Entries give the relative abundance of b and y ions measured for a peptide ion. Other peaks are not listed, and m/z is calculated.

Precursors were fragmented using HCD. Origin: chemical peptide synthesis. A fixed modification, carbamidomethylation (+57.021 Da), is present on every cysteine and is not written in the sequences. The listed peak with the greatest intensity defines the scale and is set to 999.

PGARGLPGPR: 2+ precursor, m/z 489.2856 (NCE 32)
155.081 249 b2+
175.119 664 y1+
226.119 160 b3+
272.172 117 y2+
325.193 63 b7++
329.193 61 y3+
353.703 110 b8++
376.730 49 y7++
382.220 261 b4+
412.248 77 y8++
426.246 773 y4+
439.241 110 b5+
440.759 174 y9++
539.330 90 y5+
552.325 999 b6+
596.352 738 y6+
649.378 109 b7+
706.399 988 b8+
803.452 280 b9+

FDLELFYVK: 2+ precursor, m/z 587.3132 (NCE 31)
147.113 379 y1+
246.181 240 y2+
263.103 999 b2+
376.187 174 b3+
409.245 341 y3+
456.265 32 y7++
505.229 146 b4+
556.313 485 y4+
618.313 92 b5+
669.397 675 y5+
798.440 671 y6+
911.524 971 y7+
1026.551 622 y8+

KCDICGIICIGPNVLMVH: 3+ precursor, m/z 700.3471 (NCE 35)
156.077 999 y1+
255.145 92 y2+
386.186 92 y3+
405.221 67 y7++
424.194 26 b7++
433.731 31 y8++
499.270 146 y4+
517.244 64 b4+
598.338 58 y5+
677.275 48 b5+
712.381 44 y6+
734.296 212 b6+
809.434 116 y7+
847.380 365 b7+
866.455 194 y8+
960.464 169 b8+
979.539 43 y9+
1120.495 66 b9+
1139.570 46 y10+

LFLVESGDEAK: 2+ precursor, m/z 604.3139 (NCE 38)
147.113 555 y1+
218.150 119 y2+
261.160 999 b2+
347.193 132 y3+
462.219 77 y4+
519.241 109 y5+
606.273 362 y6+
735.316 340 y7+
834.384 321 y8+
947.468 289 y9+

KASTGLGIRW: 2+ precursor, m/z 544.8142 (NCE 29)
200.139 265 b2+
205.097 112 y1+
287.171 73 b3+
361.198 65 y2+
388.219 42 b4+
442.769 200 b9++
445.241 29 b5+
445.248 29 y8++
474.282 31 y3+
531.304 270 y4+
558.325 83 b6+
615.346 24 b7+
644.388 107 y5+
701.409 414 y6+
728.430 42 b8+
802.457 263 y7+
884.531 8 b9+
889.489 999 y8+
960.526 879 y9+

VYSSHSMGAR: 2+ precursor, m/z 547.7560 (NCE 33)
175.119 364 y1+
263.139 281 b2+
329.658 260 y6++
373.174 200 y7++
416.690 513 y8++
498.222 703 y9++
521.250 494 y5+
658.309 328 y6+
745.341 243 y7+
832.373 999 y8+
995.436 215 y9+

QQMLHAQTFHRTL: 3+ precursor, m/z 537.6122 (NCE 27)
132.102 17 y1+
257.124 106 b2+
263.658 137 y4++
319.658 36 b5++
337.193 120 y5++
387.716 91 y6++
389.251 188 y3+
487.264 537 y8++
501.249 25 b4+
555.794 999 y9++
612.336 479 y10++
638.308 30 b5+
673.378 372 y5+
677.856 952 y11++
709.345 58 b6+
741.885 168 y12++
774.426 397 y6+
902.484 233 y7+
973.521 137 y8+

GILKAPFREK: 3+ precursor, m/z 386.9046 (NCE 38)
147.113 68 y1+
171.113 149 b2+
276.155 35 y2+
284.197 12 b3+
290.166 9 y4++
338.692 477 y5++
374.211 57 y6++
412.292 5 b4+
432.257 137 y3+
438.259 44 y7++
483.329 39 b5+
494.801 7 y8++
579.325 281 y4+
676.378 999 y5+
747.415 765 y6+
875.510 68 y7+

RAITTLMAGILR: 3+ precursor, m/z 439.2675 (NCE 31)
175.119 261 y1+
272.166 24 b5++
288.203 103 y2+
341.230 29 b3+
401.287 86 y3+
442.277 42 b4+
458.309 795 y4+
529.346 999 y5+
543.325 619 b5+
544.828 27 y10++
571.342 32 b11++
656.409 939 b6+
660.386 737 y6+
773.470 27 y7+
787.449 207 b7+

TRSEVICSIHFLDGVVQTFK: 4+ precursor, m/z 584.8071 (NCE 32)
147.113 207 y1+
262.147 19 y4++
294.181 125 y2+
311.682 129 y5++
395.229 270 y3+
444.224 40 b11+++
474.231 375 b4+
523.287 320 y4+
573.299 999 b5+
592.298 342 b10++
622.356 699 y5+
645.846 124 y11++
665.832 308 b11++
686.383 251 b6+
702.388 27 y12++
722.374 135 b12++
745.904 169 y13++
778.446 95 y7+
779.888 128 b13++
808.398 733 b14++
825.919 384 y14++
857.933 204 b15++
882.461 82 y15++
893.473 137 y8+
1006.557 88 y9+
1046.530 94 b9+
1153.625 78 y10+
1183.589 34 b10+

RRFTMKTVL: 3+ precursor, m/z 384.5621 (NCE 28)
132.102 803 y1+
157.108 34 b2++
231.170 133 y2+
346.687 48 b5++
410.734 999 b6++
420.238 40 y7++
461.258 356 b7++
510.792 617 b8++
692.366 52 b5+

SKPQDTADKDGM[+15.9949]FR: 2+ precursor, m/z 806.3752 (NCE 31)
175.119 16 y1+
216.134 42 b2+
313.187 8 b3+
322.187 8 y2+
526.244 74 y4+
556.273 16 b5+
586.256 12 y10++
641.271 28 y5+
650.285 32 y11++
657.320 6 b6+
698.812 999 y12++
762.859 17 y13++
769.366 70 y6+
843.384 26 b8+
884.393 27 y7+
955.430 28 y8+
971.479 7 b9+
1056.478 51 y9+
1086.506 22 b10+
1171.505 56 y10+
1299.563 18 y11+
1396.616 60 y12+

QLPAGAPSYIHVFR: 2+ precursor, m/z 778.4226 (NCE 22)
175.119 20 y1+
242.150 127 b2+
322.187 31 y2+
410.240 18 b4+
421.256 8 y3+
509.777 40 y8++
538.298 79 b6+
558.315 32 y4+
573.806 22 y10++
657.851 999 y12++
671.399 7 y5+
714.393 32 y13++
921.494 7 y7+
1018.547 292 y8+
1089.584 28 y9+
1146.605 62 y10+
1217.643 25 y11+
1314.695 262 y12+

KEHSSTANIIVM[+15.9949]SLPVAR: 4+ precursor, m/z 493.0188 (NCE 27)
175.119 45 y1+
221.642 114 y4++
246.156 14 y2+
278.184 8 y5++
345.224 23 y3+
361.193 17 b10+++
371.180 23 b7++
394.216 44 b11+++
395.218 20 y7++
428.201 98 b8++
442.277 999 y4+
443.227 55 b12+++
444.752 31 y8++
472.238 26 b13+++
484.743 330 b9++
541.285 231 b10++
542.284 29 b15+++
555.361 26 y5+
590.820 197 b11++
614.324 17 y17+++
642.393 98 y6+
664.337 143 b12++
707.853 132 b13++
741.353 11 b7+
789.429 50 y7+
855.396 35 b8+
888.497 29 y8+
968.480 46 b9+
1081.564 40 b10+
1180.632 12 b11+